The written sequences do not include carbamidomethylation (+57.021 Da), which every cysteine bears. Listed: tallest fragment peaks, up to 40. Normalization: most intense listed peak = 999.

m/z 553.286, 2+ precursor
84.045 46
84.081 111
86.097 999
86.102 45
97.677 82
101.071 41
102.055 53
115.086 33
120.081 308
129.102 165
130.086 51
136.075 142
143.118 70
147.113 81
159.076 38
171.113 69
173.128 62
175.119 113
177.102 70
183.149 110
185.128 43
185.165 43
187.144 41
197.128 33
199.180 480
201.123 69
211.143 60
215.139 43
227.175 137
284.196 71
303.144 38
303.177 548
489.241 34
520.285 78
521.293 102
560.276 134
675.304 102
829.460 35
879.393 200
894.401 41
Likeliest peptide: IIGFDAADQR (high)
PTMs: none | Theoretical neutral mass: 1104.5564 Da | Matched intensity: 67% | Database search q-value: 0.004 | Residues the ladder does not order: A7-D8
Identified fragments: immonium Q-NH3 at 84.045 | immonium L/I at 86.097 | immonium Q at 101.071 | immonium F at 120.081 | int IG-CO at 143.118 | int IG at 171.113 | y1+ at 175.119 | a2+ at 199.180 | b2+ at 227.175 | b3+ at 284.196 | y2+ at 303.177 | y4+ at 489.241 | y5+ at 560.276 | y6+ at 675.304 | y8+ at 879.393

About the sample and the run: The digest was prepared with trypsin. MS/MS on Q Exactive Plus, fragmentation by HCD.